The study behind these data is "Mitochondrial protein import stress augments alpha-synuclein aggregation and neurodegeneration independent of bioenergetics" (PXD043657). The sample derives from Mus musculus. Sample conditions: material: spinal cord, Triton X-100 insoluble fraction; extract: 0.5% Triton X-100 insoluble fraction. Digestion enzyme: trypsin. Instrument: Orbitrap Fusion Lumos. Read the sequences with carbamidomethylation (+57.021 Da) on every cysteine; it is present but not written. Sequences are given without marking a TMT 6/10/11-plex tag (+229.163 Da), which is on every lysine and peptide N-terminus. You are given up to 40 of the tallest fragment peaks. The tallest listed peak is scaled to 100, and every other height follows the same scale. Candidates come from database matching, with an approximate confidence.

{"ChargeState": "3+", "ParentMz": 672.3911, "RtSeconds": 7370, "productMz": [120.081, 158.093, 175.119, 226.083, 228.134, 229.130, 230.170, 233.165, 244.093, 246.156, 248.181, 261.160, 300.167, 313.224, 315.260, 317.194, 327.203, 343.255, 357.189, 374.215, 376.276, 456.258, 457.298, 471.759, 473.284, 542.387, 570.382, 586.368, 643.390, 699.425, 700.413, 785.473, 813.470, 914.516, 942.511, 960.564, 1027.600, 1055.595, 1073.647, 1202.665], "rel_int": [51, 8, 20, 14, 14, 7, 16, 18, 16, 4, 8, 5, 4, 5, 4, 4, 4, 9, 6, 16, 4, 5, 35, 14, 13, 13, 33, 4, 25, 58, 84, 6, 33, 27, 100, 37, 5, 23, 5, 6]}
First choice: LNLENEIFIGGLVGAAR (confident, 99%)
Modifications: only the fixed ones
Calculated mass: 2014.1414 Da
Order taken from the database: none
Matched peaks: 120.08 -> imm. F | 158.09 -> y1-NH3 | 175.12 -> y1 | 226.08 -> internal EN-H2O | 228.13 -> internal NL | 229.13 -> y2-NH3 | 230.17 -> whole tag | 233.17 -> internal IF-CO | 244.09 -> internal EN | 246.16 -> y2 | 261.16 -> internal IF | 300.17 -> y3-NH3 | 315.26 -> a1 | 317.19 -> y3 | 327.20 -> internal GGLV | 343.26 -> b1 | 357.19 -> y4-NH3 | 374.22 -> y4 | 456.26 -> y5-NH3 | 457.30 -> b2 | 473.28 -> y5 | 542.39 -> a3 | 570.38 -> b3 | 586.37 -> y6 | 643.39 -> y7 | 699.43 -> b4 | 700.41 -> y8 | 785.47 -> a5 | 813.47 -> b5 | 914.52 -> a6 | 942.51 -> b6 | 960.56 -> y10 | 1027.60 -> a7 | 1055.60 -> b7 | 1073.65 -> y11 | 1202.67 -> b8